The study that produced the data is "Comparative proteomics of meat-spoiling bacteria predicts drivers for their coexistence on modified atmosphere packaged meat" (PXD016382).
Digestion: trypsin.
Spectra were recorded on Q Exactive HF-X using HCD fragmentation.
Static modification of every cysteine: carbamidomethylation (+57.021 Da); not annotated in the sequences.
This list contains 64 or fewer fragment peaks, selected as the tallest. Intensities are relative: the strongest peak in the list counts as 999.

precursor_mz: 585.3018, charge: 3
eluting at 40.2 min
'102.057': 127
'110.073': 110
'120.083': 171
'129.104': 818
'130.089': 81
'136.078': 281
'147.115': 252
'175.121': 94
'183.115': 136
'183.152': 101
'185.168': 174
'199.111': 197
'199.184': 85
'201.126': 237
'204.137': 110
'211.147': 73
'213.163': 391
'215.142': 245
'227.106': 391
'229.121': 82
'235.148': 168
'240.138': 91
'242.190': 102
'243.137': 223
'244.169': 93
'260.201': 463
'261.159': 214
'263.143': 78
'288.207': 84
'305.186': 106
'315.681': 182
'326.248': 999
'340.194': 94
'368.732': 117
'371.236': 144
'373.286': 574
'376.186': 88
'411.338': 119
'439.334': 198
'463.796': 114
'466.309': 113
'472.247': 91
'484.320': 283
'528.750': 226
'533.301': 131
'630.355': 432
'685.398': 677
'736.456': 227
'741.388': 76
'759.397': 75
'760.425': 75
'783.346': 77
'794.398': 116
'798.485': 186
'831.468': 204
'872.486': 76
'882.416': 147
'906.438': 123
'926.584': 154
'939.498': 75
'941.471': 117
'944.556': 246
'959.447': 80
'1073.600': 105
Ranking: {"MTYKGDSVLEPEVTGK": 0.99}
Modified residues: none; Formula: C76H124N18O27S; Calculated mass: 1752.8604 Da; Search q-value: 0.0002; Measured neutral mass: 1752.884 Da; Order taken from the database: M1-S7, E12-V13
Peaks accounted for:
'102.057': 127 = imm(E)
'110.073': 110 = none
'120.083': 171 = none
'129.104': 818 = y1-H2O
'130.089': 81 = y1-NH3
'136.078': 281 = imm(Y)
'147.115': 252 = y1
'175.121': 94 = none
'183.115': 136 = none
'183.152': 101 = none
'185.168': 174 = none
'199.111': 197 = none
'199.184': 85 = none
'201.126': 237 = none
'204.137': 110 = y2
'211.147': 73 = none
'213.163': 391 = none
'215.142': 245 = none
'227.106': 391 = none
'229.121': 82 = none
'235.148': 168 = none
'240.138': 91 = none
'242.190': 102 = none
'243.137': 223 = none
'244.169': 93 = none
'260.201': 463 = none
'261.159': 214 = none
'263.143': 78 = none
'288.207': 84 = none
'305.186': 106 = y3
'315.681': 182 = y6++
'326.248': 999 = none
'340.194': 94 = none
'368.732': 117 = none
'371.236': 144 = none
'373.286': 574 = none
'376.186': 88 = none
'411.338': 119 = none
'439.334': 198 = none
'463.796': 114 = none
'466.309': 113 = none
'472.247': 91 = none
'484.320': 283 = none
'528.750': 226 = none
'533.301': 131 = y5
'630.355': 432 = y6
'685.398': 677 = none
'736.456': 227 = none
'741.388': 76 = y7-H2O
'759.397': 75 = y7
'760.425': 75 = none
'783.346': 77 = b7
'794.398': 116 = none
'798.485': 186 = none
'831.468': 204 = none
'872.486': 76 = y8
'882.416': 147 = b8
'906.438': 123 = none
'926.584': 154 = none
'939.498': 75 = none
'941.471': 117 = none
'944.556': 246 = none
'959.447': 80 = none
'1073.600': 105 = none
Apparently also in the isolation window: IEKLPLVDNK, charge 2, m/z 584.86; its peaks: b2 243.137, y2 261.159, b3 371.236, y3 376.186, b4 484.320, y6 685.398, y7 798.485, y8 926.584